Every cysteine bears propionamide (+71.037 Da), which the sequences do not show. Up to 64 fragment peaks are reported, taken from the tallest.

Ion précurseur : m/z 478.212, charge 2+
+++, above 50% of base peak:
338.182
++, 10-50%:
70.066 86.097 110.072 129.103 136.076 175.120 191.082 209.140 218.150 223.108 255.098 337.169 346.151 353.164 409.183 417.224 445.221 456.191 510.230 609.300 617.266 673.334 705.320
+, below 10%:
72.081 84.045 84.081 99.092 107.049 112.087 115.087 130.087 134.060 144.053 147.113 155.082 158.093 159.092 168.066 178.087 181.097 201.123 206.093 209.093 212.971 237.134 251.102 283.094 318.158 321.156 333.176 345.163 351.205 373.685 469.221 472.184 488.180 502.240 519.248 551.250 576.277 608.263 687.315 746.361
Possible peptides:
1. YSPGW(diox)DAK	0.80
Neutral mass: 954.409 Da
Peaks accounted for: [(70.066, "P immonium"), (84.081, "K-NH3 immonium"), (129.103, "y_1-H2O"), (130.087, "y_1-NH3"), (136.076, "Y immonium"), (147.113, "y_1"), (159.092, "W immonium"), (201.123, "y_2-NH3"), (218.150, "y_2"), (223.108, "a_2"), (251.102, "b_2"), (333.176, "y_3"), (353.164, "y_6 2+"), (488.180, "int PGW(diox)D"), (551.250, "y_4"), (608.263, "y_5"), (687.315, "y_6-H2O"), (705.320, "y_6")]

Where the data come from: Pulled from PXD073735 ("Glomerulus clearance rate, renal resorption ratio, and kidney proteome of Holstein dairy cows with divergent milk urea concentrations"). Biological source: Bos taurus. Experimental condition: strain: German Holstein; material: kidney cortex and medulla; medium: total mixed ration, 15% crude protein. Enzyme: trypsin. Mass spectrometer used: Q Exactive HF.